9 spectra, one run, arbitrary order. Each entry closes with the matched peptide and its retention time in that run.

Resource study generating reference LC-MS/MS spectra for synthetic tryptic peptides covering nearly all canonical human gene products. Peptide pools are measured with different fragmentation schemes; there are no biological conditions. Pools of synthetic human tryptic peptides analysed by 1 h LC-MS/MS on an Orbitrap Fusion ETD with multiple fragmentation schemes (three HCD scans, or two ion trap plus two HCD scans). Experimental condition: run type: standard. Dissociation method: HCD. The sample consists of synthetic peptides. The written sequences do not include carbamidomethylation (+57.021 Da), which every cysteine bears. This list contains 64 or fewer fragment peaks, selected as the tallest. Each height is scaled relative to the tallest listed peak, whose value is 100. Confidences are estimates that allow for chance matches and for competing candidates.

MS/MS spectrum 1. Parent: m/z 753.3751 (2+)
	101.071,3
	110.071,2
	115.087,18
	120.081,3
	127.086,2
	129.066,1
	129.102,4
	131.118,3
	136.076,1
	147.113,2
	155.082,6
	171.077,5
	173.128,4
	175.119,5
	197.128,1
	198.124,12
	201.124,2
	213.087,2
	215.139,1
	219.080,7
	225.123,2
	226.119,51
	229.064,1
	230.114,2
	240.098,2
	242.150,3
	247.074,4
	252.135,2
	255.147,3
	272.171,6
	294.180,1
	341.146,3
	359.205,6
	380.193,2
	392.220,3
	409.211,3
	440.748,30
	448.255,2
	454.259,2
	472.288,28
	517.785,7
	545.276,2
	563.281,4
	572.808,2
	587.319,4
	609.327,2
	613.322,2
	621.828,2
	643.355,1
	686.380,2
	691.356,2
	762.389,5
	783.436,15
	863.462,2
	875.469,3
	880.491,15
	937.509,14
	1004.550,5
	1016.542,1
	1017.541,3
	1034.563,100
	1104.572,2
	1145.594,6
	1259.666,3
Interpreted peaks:
m/z 175.119: y1
m/z 272.171: y2
m/z 359.205: y3
m/z 472.288: y4
m/z 587.319: y5
m/z 686.380: y6
m/z 783.436: y7
m/z 392.220: y7^2
m/z 880.491: y8
m/z 440.748: y8^2
m/z 937.509: y9
m/z 1034.563: y10
m/z 517.785: y10^2
m/z 1259.666: y12
m/z 247.074: b2
m/z 255.147: y2-NH3
m/z 863.462: y8-NH3
m/z 1016.542: y10-H2O
m/z 1017.541: y10-NH3
m/z 1145.594: y11-NH3
m/z 572.808: y11-H2O^2
m/z 621.828: y12-NH3^2
m/z 229.064: b2-H2O
m/z 219.080: a2
m/z 127.086: internal PG-CO
m/z 155.082: internal PG
m/z 173.128: internal IS-CO
m/z 197.128: internal PV
m/z 198.124: internal PQ-CO
m/z 201.124: internal IS
m/z 226.119: internal PQ
m/z 252.135: internal PGP
m/z 294.180: internal PPV
m/z 380.193: internal PQPG
m/z 409.211: internal PPVD
m/z 448.255: internal PGPPV
m/z 563.281: internal PGPPVD
m/z 609.327: internal PPVDIS
m/z 101.071: Q immonium
Peptide candidates: {"DMPQPGPPVDISPR": "secure, 99%"}
RT: 35.1 min

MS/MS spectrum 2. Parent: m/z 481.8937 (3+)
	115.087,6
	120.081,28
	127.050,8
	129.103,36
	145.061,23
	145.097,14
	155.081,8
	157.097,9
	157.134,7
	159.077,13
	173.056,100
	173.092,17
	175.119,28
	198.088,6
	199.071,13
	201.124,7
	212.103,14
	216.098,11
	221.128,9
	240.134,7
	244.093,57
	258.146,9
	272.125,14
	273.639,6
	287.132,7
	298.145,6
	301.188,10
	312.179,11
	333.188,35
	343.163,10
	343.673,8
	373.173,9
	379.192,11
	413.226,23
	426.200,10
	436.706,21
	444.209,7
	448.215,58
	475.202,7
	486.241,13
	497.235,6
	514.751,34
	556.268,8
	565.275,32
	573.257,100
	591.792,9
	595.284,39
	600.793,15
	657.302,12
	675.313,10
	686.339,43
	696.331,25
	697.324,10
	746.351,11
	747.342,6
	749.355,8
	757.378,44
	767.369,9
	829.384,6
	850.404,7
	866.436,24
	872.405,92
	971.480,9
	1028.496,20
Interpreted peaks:
m/z 175.119: y1
m/z 312.179: y2
m/z 413.226: y3
m/z 573.257: y4
m/z 287.132: y4^2
m/z 686.339: y5
m/z 343.673: y5^2
m/z 757.378: y6
m/z 379.192: y6^2
m/z 872.405: y7
m/z 436.706: y7^2
m/z 971.480: y8
m/z 486.241: y8^2
m/z 1028.496: y9
m/z 514.751: y9^2
m/z 565.275: y10^2
m/z 600.793: y11^2
m/z 173.056: b2
m/z 244.093: b3
m/z 556.268: y10-H2O^2
m/z 591.792: y11-H2O^2
m/z 145.061: a2
m/z 216.098: a3
m/z 129.103: internal GV-CO
m/z 145.097: internal AT-CO
m/z 155.081: internal AT-H2O
m/z 157.097: internal GV
m/z 159.077: internal TG
m/z 173.092: internal AT
m/z 240.134: internal TGV-H2O
m/z 258.146: internal TGV
m/z 272.125: internal GVD
m/z 343.163: internal GVDA
m/z 373.173: internal TGVD
Peptide candidates: {"DGAATGVDAICTHR": "secure, 99%"}
RT: 22.6 min

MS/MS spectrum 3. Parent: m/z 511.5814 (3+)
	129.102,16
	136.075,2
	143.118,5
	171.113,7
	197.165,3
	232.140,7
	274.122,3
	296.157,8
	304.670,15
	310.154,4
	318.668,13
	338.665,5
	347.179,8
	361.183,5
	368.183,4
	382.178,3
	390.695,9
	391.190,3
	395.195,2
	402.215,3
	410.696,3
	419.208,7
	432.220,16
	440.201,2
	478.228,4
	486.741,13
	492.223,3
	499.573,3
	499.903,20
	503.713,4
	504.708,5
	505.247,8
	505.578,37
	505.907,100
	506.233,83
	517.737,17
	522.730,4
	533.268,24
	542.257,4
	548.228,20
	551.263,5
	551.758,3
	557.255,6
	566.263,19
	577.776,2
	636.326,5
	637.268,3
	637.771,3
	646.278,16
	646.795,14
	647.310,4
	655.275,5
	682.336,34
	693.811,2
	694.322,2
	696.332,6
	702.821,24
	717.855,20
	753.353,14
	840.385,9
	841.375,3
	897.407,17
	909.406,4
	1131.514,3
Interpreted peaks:
m/z 232.140: y2
m/z 361.183: y3
m/z 432.220: y4
m/z 533.268: y5
m/z 696.332: y6
m/z 753.353: y7
m/z 840.385: y8
m/z 897.407: y9
m/z 517.737: y10^2
m/z 1131.514: y11
m/z 566.263: y11^2
m/z 646.278: y12^2
m/z 702.821: y13^2
m/z 402.215: b3
m/z 636.326: b5
m/z 318.668: b5^2
m/z 347.179: b6^2
m/z 390.695: b7^2
m/z 419.208: b8^2
m/z 551.263: b10^2
m/z 440.201: y9-H2O^2
m/z 557.255: y11-H2O^2
m/z 637.268: y12-H2O^2
m/z 637.771: y12-NH3^2
m/z 693.811: y13-H2O^2
m/z 310.154: b5-NH3^2
m/z 338.665: b6-NH3^2
m/z 382.178: b7-NH3^2
m/z 410.696: b8-NH3^2
m/z 492.223: b9-NH3^2
m/z 542.257: b10-H2O^2
m/z 577.776: b11-H2O^2
m/z 505.578: precursor-H2O^3
m/z 505.907: precursor-NH3^3
m/z 274.122: internal LC
m/z 136.075: Y immonium
Peptide candidates: {"KLCPHGSGYTAEGR": "secure, 99%"}
RT: 12.8 min

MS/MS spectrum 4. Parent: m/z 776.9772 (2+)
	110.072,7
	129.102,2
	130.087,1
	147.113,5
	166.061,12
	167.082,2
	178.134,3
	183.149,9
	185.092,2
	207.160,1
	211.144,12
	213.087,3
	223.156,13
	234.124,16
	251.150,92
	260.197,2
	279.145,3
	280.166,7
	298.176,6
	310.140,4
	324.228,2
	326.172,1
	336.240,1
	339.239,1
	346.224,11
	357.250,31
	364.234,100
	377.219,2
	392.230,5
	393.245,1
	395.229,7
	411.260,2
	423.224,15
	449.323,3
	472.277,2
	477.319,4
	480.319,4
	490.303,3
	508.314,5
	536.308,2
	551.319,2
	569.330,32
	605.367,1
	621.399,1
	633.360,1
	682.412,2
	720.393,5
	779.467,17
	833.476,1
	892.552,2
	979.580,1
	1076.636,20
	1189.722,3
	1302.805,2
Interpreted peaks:
m/z 147.113: y1
m/z 260.197: y2
m/z 357.250: y3
m/z 472.277: y4
m/z 569.330: y5
m/z 682.412: y6
m/z 779.467: y7
m/z 892.552: y8
m/z 979.580: y9
m/z 1076.636: y10
m/z 1189.722: y11
m/z 1302.805: y12
m/z 251.150: b2
m/z 364.234: b3
m/z 477.319: b4
m/z 129.102: y1-H2O
m/z 130.087: y1-NH3
m/z 339.239: y3-H2O
m/z 551.319: y5-H2O
m/z 346.224: b3-H2O
m/z 223.156: a2
m/z 336.240: a3
m/z 449.323: a4
m/z 167.082: internal PS-H2O
m/z 183.149: internal IP-CO
m/z 185.092: internal PS
m/z 211.144: internal IP
m/z 213.087: internal PD
m/z 280.166: internal IPS-H2O
m/z 298.176: internal IPS
m/z 310.140: internal PDP
m/z 324.228: internal LIP
m/z 326.172: internal LPD
m/z 395.229: internal PSLP
m/z 411.260: internal LIPS
m/z 423.224: internal PLPD
m/z 508.314: internal PSLPL
m/z 605.367: internal PSLPLP
m/z 633.360: internal PLPDPI
m/z 110.072: H immonium
Peptide candidates: {"LHLIPSLPLPDPIK": "secure, 99%"}
RT: 51.0 min

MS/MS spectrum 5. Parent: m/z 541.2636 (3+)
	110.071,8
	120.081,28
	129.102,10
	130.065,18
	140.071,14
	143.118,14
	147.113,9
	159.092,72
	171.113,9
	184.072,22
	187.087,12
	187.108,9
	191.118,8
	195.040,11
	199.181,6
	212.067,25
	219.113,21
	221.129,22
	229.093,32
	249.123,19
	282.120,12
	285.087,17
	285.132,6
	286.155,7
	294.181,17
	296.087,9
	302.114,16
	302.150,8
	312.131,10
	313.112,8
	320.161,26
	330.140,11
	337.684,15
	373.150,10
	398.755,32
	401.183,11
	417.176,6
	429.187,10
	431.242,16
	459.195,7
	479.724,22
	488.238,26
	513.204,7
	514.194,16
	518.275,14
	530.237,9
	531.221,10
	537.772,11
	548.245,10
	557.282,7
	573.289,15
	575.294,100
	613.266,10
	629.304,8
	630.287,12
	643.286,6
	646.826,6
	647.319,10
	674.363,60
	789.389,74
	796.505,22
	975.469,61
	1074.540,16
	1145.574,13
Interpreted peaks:
m/z 147.113: y1
m/z 294.181: y2
m/z 431.242: y3
m/z 518.275: y4
m/z 575.294: y5
m/z 674.363: y6
m/z 337.684: y6^2
m/z 789.389: y7
m/z 975.469: y8
m/z 488.238: y8^2
m/z 1074.540: y9
m/z 537.772: y9^2
m/z 1145.574: y10
m/z 573.289: y10^2
m/z 646.826: y11^2
m/z 229.093: b2
m/z 330.140: b3
m/z 548.245: b5
m/z 647.319: b6
m/z 129.102: y1-H2O
m/z 557.282: y5-H2O
m/z 479.724: y8-NH3^2
m/z 212.067: b2-NH3
m/z 312.131: b3-H2O
m/z 313.112: b3-NH3
m/z 459.195: b4-H2O
m/z 530.237: b5-H2O
m/z 531.221: b5-NH3
m/z 629.304: b6-H2O
m/z 630.287: b6-NH3
m/z 143.118: internal AV-CO
m/z 171.113: internal AV
m/z 191.118: internal FA-CO
m/z 219.113: internal FA
m/z 221.129: internal TF-CO
m/z 249.123: internal TF
m/z 282.120: internal GSH
m/z 285.132: internal HF
m/z 286.155: internal VW
m/z 302.114: internal WD
m/z 302.150: internal TFA-H2O
m/z 320.161: internal TFA
m/z 401.183: internal VWD
m/z 429.187: internal GSHF
m/z 110.071: H immonium
m/z 120.081: F immonium
m/z 159.092: W immonium
Peptide candidates: {"NNTFAVWDVGSHFK": "secure, 99%"}
RT: 40.8 min

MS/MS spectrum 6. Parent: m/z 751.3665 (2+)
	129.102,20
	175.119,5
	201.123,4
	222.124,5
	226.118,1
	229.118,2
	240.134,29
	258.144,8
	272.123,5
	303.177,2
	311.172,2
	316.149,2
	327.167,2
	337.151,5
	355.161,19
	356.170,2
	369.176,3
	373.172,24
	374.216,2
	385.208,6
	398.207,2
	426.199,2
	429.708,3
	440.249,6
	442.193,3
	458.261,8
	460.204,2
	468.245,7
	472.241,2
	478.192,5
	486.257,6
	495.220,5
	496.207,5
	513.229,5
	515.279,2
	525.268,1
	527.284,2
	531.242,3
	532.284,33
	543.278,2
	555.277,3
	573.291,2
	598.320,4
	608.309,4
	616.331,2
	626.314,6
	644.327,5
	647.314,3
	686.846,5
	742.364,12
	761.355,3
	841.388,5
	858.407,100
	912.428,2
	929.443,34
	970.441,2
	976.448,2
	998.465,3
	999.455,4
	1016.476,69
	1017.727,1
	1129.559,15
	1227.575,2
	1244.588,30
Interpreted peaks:
m/z 175.119: y1
m/z 303.177: y2
m/z 374.216: y3
m/z 532.284: y5
m/z 647.314: y6
m/z 761.355: y7
m/z 858.407: y8
m/z 429.708: y8^2
m/z 929.443: y9
m/z 1016.476: y10
m/z 1129.559: y11
m/z 1244.588: y12
m/z 686.846: y13^2
m/z 258.144: b2
m/z 373.172: b3
m/z 486.257: b4
m/z 573.291: b5
m/z 644.327: b6
m/z 970.441: b9
m/z 841.388: y8-NH3
m/z 998.465: y10-H2O
m/z 999.455: y10-NH3
m/z 240.134: b2-H2O
m/z 355.161: b3-H2O
m/z 468.245: b4-H2O
m/z 555.277: b5-H2O
m/z 626.314: b6-H2O
m/z 458.261: a4
m/z 616.331: a6
m/z 742.364: precursor-H2O^2
m/z 201.123: internal IS
m/z 229.118: internal DI
m/z 316.149: internal DIS
Peptide candidates: {"EKDISAPNDGTAQR": "secure, 99%"}
RT: 13.8 min

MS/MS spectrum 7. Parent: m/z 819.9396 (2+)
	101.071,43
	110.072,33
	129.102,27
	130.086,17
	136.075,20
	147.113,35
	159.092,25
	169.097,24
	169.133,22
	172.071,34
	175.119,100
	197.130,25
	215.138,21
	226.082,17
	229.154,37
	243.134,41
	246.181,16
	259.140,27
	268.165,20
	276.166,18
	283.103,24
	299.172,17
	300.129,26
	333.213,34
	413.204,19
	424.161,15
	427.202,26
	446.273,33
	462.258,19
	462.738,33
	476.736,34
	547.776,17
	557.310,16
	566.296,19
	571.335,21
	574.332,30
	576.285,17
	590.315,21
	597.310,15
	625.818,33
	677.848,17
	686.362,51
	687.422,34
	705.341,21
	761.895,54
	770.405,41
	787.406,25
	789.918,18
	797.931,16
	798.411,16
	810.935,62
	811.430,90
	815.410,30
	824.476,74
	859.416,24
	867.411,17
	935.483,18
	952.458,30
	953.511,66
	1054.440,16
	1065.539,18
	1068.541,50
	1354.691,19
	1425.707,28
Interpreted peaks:
m/z 175.119: y1
m/z 276.166: y2
m/z 446.273: y4
m/z 574.332: y5
m/z 687.422: y6
m/z 824.476: y7
m/z 953.511: y8
m/z 1068.541: y9
m/z 770.405: y13^2
m/z 197.130: b2
m/z 268.165: b3
m/z 571.335: b5
m/z 686.362: b6
m/z 815.410: b7
m/z 952.458: b8
m/z 476.736: b8^2
m/z 1065.539: b9
m/z 597.310: b10^2
m/z 625.818: b11^2
m/z 259.140: y2-NH3
m/z 557.310: y5-NH3
m/z 1354.691: y11-NH3
m/z 677.848: y11-NH3^2
m/z 1425.707: y12-NH3
m/z 761.895: y13-NH3^2
m/z 169.133: a2
m/z 787.406: a7
m/z 810.935: precursor-H2O^2
m/z 811.430: precursor-NH3^2
m/z 169.097: internal PA
m/z 215.138: internal LT
m/z 299.172: internal LQG
m/z 101.071: Q immonium
m/z 110.072: H immonium
Peptide candidates: {"VPAFRDEHLQGLTR": "secure, 99%"}
RT: 28.2 min

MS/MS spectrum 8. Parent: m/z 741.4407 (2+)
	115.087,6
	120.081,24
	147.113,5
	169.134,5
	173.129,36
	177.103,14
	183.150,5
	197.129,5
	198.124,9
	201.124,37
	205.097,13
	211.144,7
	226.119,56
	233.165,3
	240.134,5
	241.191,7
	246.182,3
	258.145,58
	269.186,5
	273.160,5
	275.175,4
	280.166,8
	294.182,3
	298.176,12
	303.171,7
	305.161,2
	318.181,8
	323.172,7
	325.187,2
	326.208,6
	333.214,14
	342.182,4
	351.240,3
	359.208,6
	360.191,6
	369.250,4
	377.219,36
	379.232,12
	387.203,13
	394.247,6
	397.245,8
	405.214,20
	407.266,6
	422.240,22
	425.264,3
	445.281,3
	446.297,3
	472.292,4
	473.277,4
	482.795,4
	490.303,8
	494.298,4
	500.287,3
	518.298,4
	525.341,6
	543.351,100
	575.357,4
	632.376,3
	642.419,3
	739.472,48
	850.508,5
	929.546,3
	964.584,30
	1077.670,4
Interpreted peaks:
m/z 147.113: y1
m/z 246.182: y2
m/z 333.214: y3
m/z 446.297: y4
m/z 543.351: y5
m/z 642.419: y6
m/z 739.472: y7
m/z 964.584: y9
m/z 482.795: y9^2
m/z 1077.670: y10
m/z 201.124: b2
m/z 258.145: b3
m/z 405.214: b4
m/z 518.298: b5
m/z 525.341: y5-H2O
m/z 850.508: y8-NH3
m/z 425.264: y8-H2O^2
m/z 632.376: y12-H2O^2
m/z 240.134: b3-H2O
m/z 387.203: b4-H2O
m/z 500.287: b5-H2O
m/z 173.129: a2
m/z 377.219: a4
m/z 490.303: a5
m/z 169.134: internal PV-CO
m/z 177.103: internal GF-CO
m/z 183.150: internal LP-CO
m/z 197.129: internal PV
m/z 198.124: internal PQ-CO
m/z 205.097: internal GF
m/z 211.144: internal LP
m/z 226.119: internal PQ
m/z 280.166: internal PLS-H2O
m/z 294.182: internal PVP
m/z 298.176: internal PLS
m/z 318.181: internal LGF
m/z 323.172: internal PQP
m/z 325.187: internal QPV
m/z 397.245: internal VPLS
m/z 407.266: internal PVPL
m/z 422.240: internal PQPV
m/z 494.298: internal PVPLS
m/z 120.081: F immonium
Peptide candidates: {"SLGFLPQPVPLSVK": "secure, 99%"}
RT: 49.6 min

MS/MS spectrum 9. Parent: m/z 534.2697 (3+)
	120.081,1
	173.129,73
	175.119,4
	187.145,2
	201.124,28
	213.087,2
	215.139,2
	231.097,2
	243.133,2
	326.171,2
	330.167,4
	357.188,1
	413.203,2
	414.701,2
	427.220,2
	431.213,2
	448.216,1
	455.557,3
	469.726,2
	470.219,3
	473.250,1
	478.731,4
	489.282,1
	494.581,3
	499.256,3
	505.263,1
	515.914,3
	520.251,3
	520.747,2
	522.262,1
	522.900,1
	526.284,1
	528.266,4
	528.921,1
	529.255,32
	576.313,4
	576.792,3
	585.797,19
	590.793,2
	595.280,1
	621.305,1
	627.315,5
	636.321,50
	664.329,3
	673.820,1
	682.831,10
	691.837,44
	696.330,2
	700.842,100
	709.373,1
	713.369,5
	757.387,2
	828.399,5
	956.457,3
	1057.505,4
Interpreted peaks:
m/z 175.119: y1
m/z 489.282: y4
m/z 576.313: y5
m/z 713.369: y6
m/z 357.188: y6^2
m/z 828.399: y7
m/z 414.701: y7^2
m/z 956.457: y8
m/z 478.731: y8^2
m/z 1057.505: y9
m/z 529.255: y9^2
m/z 585.797: y10^2
m/z 636.321: y11^2
m/z 700.842: y12^2
m/z 757.387: y13^2
m/z 505.263: y13^3
m/z 201.124: b2
m/z 330.167: b3
m/z 431.213: b4
m/z 469.726: y8-H2O^2
m/z 470.219: y8-NH3^2
m/z 520.251: y9-H2O^2
m/z 520.747: y9-NH3^2
m/z 576.792: y10-H2O^2
m/z 627.315: y11-H2O^2
m/z 691.837: y12-H2O^2
m/z 413.203: b4-H2O
m/z 526.284: b5-H2O
m/z 173.129: a2
m/z 528.266: precursor-H2O^3
m/z 187.145: internal TL-CO
m/z 213.087: internal ET-H2O
m/z 215.139: internal TL
m/z 231.097: internal ET
m/z 243.133: internal LE
Peptide candidates: {"SLETLTQDHSNTVR": "secure, 99%"}
RT: 24.5 min